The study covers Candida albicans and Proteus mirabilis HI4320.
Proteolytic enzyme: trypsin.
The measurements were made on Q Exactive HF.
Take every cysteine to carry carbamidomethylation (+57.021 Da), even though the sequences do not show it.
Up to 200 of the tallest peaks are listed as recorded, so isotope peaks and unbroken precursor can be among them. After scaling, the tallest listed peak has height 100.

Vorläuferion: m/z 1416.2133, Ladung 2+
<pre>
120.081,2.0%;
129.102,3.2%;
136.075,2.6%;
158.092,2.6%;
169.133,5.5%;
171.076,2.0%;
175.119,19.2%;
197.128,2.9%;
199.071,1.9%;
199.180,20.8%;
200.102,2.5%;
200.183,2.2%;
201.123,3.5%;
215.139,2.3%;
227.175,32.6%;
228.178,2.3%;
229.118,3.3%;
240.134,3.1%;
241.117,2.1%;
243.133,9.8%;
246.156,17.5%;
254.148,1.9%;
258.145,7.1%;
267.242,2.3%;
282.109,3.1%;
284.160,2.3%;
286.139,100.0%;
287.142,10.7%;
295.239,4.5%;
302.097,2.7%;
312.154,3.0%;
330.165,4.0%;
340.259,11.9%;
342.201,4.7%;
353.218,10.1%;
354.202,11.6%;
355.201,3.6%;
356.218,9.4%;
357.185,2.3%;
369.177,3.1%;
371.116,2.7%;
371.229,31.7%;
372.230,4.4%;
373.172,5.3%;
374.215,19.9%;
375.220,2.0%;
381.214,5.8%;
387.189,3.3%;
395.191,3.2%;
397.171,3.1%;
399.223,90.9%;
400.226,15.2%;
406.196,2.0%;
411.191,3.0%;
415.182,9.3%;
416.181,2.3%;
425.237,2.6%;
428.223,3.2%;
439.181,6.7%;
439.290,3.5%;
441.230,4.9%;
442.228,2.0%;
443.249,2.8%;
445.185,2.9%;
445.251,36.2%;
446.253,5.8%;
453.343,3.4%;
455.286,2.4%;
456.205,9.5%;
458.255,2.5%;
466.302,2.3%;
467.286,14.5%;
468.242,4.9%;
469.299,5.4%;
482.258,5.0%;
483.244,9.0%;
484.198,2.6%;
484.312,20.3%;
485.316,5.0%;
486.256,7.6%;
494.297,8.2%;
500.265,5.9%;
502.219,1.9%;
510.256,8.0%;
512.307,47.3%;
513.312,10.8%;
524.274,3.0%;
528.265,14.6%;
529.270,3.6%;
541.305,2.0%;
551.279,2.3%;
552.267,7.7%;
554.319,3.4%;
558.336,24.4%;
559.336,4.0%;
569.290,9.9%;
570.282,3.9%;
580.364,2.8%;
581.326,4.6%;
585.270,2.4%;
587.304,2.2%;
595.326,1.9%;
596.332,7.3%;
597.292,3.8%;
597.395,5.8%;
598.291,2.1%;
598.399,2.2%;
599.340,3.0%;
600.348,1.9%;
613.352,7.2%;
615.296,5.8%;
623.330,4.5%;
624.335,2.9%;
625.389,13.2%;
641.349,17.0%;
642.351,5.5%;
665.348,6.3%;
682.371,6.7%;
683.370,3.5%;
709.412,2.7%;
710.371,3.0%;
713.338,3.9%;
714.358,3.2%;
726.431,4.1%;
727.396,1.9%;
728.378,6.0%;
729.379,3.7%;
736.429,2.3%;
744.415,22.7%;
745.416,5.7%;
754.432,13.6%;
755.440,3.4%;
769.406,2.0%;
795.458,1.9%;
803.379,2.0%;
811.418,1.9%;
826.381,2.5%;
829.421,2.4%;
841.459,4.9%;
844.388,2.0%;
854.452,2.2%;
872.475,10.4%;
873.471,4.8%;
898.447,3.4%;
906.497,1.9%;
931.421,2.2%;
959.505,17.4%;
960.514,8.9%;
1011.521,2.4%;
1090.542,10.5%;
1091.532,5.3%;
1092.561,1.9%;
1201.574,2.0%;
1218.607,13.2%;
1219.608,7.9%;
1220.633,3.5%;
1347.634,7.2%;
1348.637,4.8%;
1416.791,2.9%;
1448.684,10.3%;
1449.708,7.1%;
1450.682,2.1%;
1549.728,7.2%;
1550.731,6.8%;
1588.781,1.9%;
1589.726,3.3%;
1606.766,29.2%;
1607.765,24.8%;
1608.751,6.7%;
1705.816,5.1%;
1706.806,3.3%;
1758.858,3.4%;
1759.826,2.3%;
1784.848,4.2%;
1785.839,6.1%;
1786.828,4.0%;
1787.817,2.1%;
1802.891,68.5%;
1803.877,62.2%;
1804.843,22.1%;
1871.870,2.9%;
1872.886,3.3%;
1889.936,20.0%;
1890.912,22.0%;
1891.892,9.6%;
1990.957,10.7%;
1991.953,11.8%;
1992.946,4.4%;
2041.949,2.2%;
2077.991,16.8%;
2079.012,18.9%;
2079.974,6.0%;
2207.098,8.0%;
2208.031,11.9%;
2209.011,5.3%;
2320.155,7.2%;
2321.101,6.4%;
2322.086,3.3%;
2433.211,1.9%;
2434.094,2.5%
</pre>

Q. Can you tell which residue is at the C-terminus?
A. Arginine, written R.

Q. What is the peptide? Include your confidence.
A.
- GDLIILESTSPVGTTEQMSQWLAQAR | near certain, 99%

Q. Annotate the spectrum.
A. y1 (175.119) | y2 (246.156) | y3 (374.215) | y4 (445.251) | y5 (558.336) | y6 (744.415) | y7 (872.475) | y8 (959.505) | y9 (1090.542) | y10 (1218.607) | y11 (1347.634) | y12 (1448.684) | y13 (1549.728) | y14 (1606.766) | y15 (1705.816) | y16 (1802.891) | y17 (1889.936) | y18 (1990.957) | y19 (2077.991) | y22 (2433.211) | b3 (286.139) | b4 (399.223) | b5 (512.307) | b6 (625.389) | b7 (754.432) | b8 (841.459) | y1-NH3 (158.092) | y3-NH3 (357.185) | y4-NH3 (428.223) | y5-NH3 (541.305) | y6-NH3 (727.396) | y10-NH3 (1201.574) | y14-NH3 (1589.726) | y16-H2O (1784.848) | y16-NH3 (1785.839) | b4-H2O (381.214) | b5-H2O (494.297) | b7-H2O (736.429) | b10-H2O (1011.521) | a3 (258.145) | a4 (371.229) | a5 (484.312) | a6 (597.395) | internal-PV-CO (169.133) | internal-PV (197.128) | internal-LI-CO (199.180) | internal-AQ (200.102) | internal-DL-CO (201.123) | internal-LE-CO (215.139) | internal-LI (227.175) | internal-DL (229.118) | internal-LE (243.133) | internal-PVG (254.148) | internal-SPV (284.160) | internal-LES-H2O (312.154) | internal-LES (330.165) | internal-LII (340.259) | internal-DLI (342.201) | internal-ILE (356.218) | internal-STSP (373.172) | internal-ILES (443.249) | internal-LIIL (453.343) | internal-DLII (455.286) | internal-IILE (469.299) | internal-LI-CO M+1 (200.183) | internal-LI M+1 (228.178) | b3 M+1 (287.142) | a4 M+1 (372.230) | y3 M+1 (375.220) | b4 M+1 (400.226) | y4 M+1 (446.253) | a5 M+1 (485.316) | b5 M+1 (513.312) | y5 M+1 (559.336) | a6 M+1 (598.399) | y6 M+1 (745.416) | b7 M+1 (755.440) | y7 M+1 (873.471) | y8 M+1 (960.514) | y10 M+1 (1219.608) | y11 M+1 (1348.637) | y13 M+1 (1550.731) | y14 M+1 (1607.765) | y15 M+1 (1706.806) | y16-NH3 M+1 (1786.828) | y16-NH3 M+2 (1787.817) | y18 M+1 (1991.953) | y18 M+2 (1992.946)

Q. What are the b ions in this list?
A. b3, b4, b5, b6, b7 and b8.

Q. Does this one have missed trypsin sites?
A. It has none.

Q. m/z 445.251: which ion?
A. m/z: 445.251 | Ion: y4 | Description: the last 4 residues (AQAR), charge 1+